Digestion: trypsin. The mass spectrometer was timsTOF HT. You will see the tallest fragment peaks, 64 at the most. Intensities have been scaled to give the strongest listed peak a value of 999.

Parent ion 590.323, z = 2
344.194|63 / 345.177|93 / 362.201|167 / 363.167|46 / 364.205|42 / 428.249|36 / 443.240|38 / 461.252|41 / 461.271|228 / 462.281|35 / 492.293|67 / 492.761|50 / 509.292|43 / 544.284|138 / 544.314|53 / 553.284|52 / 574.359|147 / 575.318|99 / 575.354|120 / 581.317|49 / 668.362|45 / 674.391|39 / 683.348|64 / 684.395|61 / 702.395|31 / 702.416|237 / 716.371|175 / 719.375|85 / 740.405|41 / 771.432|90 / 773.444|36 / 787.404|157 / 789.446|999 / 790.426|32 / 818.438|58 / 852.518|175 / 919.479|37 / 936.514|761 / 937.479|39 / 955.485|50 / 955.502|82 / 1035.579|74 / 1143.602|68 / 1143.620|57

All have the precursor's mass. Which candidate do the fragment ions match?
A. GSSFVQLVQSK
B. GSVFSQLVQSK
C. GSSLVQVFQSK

Answer B: GSVFSQLVQSK. Matches (b and y ions) = 7 for A, 9 for B and 4 for C.

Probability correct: 99%
Peaks accounted for:
- y(3)-H2O, 344.19
- y(3)-NH3, 345.18
- y(3), 362.20
- int(FSQ), 363.17
- int(SQLV), 428.25
- y(4), 461.27
- y(9)-H2O 2+, 509.29
- y(5), 574.36
- parent-H2O 2+, 581.32
- y(6)-H2O, 684.40
- y(6), 702.42
- b(7), 719.38
- y(7)-H2O, 771.43
- y(7), 789.45
- b(8), 818.44
- y(8)-NH3, 919.48
- y(8), 936.51
- y(9), 1035.58